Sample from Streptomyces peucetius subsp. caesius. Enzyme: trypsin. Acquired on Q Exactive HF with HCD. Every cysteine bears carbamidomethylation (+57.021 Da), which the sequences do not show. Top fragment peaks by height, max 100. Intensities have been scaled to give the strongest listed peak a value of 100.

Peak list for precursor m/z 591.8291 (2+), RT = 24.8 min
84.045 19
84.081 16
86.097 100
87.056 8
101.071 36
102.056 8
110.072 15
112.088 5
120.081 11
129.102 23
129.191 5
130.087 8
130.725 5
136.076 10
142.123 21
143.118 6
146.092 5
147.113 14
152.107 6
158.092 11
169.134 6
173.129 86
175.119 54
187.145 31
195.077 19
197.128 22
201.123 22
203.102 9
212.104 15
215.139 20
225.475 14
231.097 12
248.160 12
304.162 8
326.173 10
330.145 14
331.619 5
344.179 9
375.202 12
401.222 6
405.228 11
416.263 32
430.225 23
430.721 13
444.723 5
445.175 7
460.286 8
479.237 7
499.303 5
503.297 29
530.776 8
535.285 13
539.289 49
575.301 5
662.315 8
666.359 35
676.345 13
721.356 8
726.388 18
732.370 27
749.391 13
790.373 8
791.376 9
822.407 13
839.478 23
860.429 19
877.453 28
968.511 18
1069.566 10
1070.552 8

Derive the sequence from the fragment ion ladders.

From precursor m/z 591.8291 and charge 2+, the neutral mass comes to 1181.644 Da.

y ions, from the C-terminus, starting at water plus a proton (19.018):
y1 147.113: +128.095 = K
y2 248.160: +101.047 = T
y ion 726.388: +478.228 = a gap that this step does not resolve
y ion 839.478: +113.090 = L/I
y ion 968.511: +129.033 = E
y ion 1069.566: +101.055 = T
Whole peptide (MH+) minus the last y ion: 113.08 = L/I

For the b series, read from the N-terminus and start from a proton (1.007):
b2 215.139: +214.132 = a gap consistent with L/I + T
b3 344.179: +129.040 = E
b ion 822.407: +478.228 = a gap that this step does not resolve
From the last b ion up to MH+ less water: 342.23 = a gap that this step does not resolve

Joining the ladders at b 822.407 and y 726.388: 365.14 = a gap that this step does not resolve
Joining the ladders at b 822.407 and y 248.160: 113.09 = L/I

Partial sequence: LTEL[365.14]LTK. Each L may be isoleucine.

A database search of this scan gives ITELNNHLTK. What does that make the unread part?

365.14 Da is NNH, whose residues add up to 365.145.
Total: 1181.640 Da calculated, 1181.644 Da from the precursor.

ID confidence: 99%
Assigned peaks: 84.05 immonium E-18 | 84.08 immonium K-17 | 86.10 immonium L/I | 87.06 immonium N | 102.06 immonium E | 110.07 immonium H | 129.10 y1-18 | 130.09 y1-17 | 147.11 y1 | 187.15 a2 | 197.13 b2-18 | 215.14 b2 | 248.16 y2 | 326.17 b3-18 | 344.18 b3 | 479.24 internal-LNNH | 535.29 y9^2+ | 726.39 y6 | 822.41 b7 | 839.48 y7 | 968.51 y8 | 1069.57 y9